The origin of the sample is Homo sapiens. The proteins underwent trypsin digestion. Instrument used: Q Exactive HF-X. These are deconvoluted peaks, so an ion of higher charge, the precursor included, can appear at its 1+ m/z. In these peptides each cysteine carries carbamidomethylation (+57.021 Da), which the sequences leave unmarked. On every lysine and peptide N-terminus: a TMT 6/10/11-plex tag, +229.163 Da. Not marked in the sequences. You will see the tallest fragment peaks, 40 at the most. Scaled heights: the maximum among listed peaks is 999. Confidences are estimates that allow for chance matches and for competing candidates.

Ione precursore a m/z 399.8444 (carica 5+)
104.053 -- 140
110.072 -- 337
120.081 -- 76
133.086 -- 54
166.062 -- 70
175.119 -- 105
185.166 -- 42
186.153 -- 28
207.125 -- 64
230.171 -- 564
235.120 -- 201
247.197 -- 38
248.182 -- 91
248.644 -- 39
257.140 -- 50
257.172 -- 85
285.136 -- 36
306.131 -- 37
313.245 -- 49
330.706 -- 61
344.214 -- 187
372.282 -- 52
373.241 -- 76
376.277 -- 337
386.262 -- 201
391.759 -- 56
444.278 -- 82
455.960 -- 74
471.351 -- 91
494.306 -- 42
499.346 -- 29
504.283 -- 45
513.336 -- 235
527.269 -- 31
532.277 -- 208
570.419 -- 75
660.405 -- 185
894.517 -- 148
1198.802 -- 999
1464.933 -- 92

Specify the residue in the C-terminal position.
K (lysine).

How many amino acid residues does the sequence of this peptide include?
11 residues.

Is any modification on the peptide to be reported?
No, there is none to report.

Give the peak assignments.
230.171 whole tag | 376.277 y1 | 110.072 immonium H | 513.336 y2 | 532.277 b3 | 344.214 b1 | 660.405 y3 | 894.517 y5 | 104.053 immonium M | 257.172 y2²⁺ | 120.081 immonium F | 373.241 a2 | 570.419 internal VLK | 330.706 y3²⁺ | 504.283 a3

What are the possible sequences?
NGMVLKPHFHK - near certain